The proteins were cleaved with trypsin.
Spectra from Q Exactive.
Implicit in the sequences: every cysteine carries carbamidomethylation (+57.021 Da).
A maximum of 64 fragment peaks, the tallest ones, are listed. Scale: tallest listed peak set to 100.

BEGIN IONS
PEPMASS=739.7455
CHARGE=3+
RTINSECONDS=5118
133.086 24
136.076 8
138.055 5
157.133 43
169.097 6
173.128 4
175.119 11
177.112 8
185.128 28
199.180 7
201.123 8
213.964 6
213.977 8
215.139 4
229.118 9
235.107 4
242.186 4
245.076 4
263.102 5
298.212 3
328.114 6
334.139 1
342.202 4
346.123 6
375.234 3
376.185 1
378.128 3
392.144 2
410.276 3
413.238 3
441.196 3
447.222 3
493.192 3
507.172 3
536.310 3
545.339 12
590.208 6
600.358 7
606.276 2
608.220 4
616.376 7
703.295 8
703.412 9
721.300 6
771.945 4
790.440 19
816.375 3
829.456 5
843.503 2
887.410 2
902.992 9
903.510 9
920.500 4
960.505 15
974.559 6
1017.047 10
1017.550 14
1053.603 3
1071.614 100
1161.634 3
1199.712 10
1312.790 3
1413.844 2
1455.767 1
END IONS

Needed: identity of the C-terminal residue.
That is arginine (R).

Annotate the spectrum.
157.133 a2, 169.097 PA internal, 173.128 LS-28 internal, 175.119 y1, 185.128 b2, 201.123 LS internal, 215.139 TL internal, 229.118 ID internal, 235.107 DF-28 internal, 242.186 LK internal, 245.076 DE internal, 263.102 DF internal, 298.212 b3, 328.114 DET-18 internal, 342.202 LID internal, 346.123 DET internal, 375.234 y3, 376.185 IDF internal, 378.128 DFD internal, 392.144 FDE internal, 410.276 LKPA internal, 413.238 b4, 493.192 FDET internal, 507.172 DFDE internal, 536.310 y11^2+, 545.339 y5, 600.358 y12^2+, 616.376 y6, 703.412 y7, 771.945 y15^2+, 790.440 y8, 829.456 y16^2+, 887.410 b8-18, 902.992 y17^2+, 960.505 y18^2+, 974.559 y10, 1017.047 y19^2+, 1017.550 y19^2+ isotope, 1053.603 y11-18, 1071.614 y11, 1199.712 y12, 1312.790 y13, 1413.844 y14

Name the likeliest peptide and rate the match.
ALIDFDETLKPALSSAGLVTR
Chance of being right: 0.99
Alternatives: -

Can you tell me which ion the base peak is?
Peak at m/z 1071.614, assigned y11: the last 11 residues (PALSSAGLVTR), charge 1+.